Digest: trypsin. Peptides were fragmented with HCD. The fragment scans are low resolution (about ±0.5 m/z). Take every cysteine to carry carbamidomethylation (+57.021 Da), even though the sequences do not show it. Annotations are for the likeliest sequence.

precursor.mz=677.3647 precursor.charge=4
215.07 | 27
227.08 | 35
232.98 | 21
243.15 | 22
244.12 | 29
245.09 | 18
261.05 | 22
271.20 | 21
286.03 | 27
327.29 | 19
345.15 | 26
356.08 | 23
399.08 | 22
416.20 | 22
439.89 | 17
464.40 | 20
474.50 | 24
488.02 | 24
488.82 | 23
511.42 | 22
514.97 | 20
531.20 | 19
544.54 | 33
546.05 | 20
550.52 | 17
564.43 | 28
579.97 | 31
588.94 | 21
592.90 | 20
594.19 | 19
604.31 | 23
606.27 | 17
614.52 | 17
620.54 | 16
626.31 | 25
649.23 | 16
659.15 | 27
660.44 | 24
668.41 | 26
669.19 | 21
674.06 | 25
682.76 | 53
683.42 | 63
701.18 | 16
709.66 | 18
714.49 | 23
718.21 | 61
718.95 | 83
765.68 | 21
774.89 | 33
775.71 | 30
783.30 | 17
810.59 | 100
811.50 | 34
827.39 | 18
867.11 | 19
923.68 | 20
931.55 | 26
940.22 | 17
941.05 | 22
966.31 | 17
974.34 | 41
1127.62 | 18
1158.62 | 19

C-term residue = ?
Lysine [K].

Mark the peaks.
244.12 = y2, 345.15 = y3, 588.94 = y10++, 718.21 = y13++, 774.89 = y14++, 810.59 = y15++, 867.11 = y16++, 271.20 = b3, 714.49 = b8, 827.39 = b9, 974.34 = b10, 544.54 = b11++, 1158.62 = b12, 579.97 = b12++, 227.08 = y2-NH3, 626.31 = b7-NH3, 243.15 = a3, 682.76 = y12++ or y19-H2O+++

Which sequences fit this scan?
VGNIMGAALFLALASTIDQGRFDTPK
Certainty: high, 99%